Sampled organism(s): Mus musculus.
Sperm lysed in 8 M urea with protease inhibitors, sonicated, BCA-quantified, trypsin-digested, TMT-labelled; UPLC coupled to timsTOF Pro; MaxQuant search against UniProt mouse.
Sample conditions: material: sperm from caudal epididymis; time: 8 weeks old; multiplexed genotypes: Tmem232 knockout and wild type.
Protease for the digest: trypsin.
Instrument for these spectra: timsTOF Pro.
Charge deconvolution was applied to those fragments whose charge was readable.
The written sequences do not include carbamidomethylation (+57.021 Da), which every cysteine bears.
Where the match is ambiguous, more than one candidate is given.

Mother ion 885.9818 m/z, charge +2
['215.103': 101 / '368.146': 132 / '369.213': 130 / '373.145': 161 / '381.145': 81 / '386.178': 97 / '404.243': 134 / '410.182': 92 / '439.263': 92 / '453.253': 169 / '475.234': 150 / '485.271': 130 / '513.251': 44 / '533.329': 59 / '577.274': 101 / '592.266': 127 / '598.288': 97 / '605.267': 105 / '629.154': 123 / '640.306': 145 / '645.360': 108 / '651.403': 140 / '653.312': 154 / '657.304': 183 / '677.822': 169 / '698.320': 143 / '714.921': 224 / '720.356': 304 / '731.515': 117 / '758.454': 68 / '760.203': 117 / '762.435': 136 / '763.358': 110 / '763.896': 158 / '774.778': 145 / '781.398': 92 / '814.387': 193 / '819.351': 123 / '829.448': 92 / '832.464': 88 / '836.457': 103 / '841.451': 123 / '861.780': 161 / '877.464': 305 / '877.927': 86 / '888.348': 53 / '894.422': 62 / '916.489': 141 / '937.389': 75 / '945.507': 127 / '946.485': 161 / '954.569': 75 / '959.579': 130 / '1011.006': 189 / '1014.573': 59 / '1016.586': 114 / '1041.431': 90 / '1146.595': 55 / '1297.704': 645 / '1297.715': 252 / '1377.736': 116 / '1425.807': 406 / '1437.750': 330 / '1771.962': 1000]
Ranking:
1) VDMKPAGNSLLLGAAWK, probability 0.90
Mods: none; Error: -0.4 ppm; Backbone bonds with an ion: 6 of 16; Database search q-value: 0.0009; Measured neutral mass: 1769.949 Da; Stretches of unproven order: P5-L10, L12-K17
Ions assigned: 645.360 = y6; 758.454 = y7; 1297.715 = y13; 1425.807 = y14; 836.457 = y16++; 215.103 = b2; 877.464 = precursor-NH3++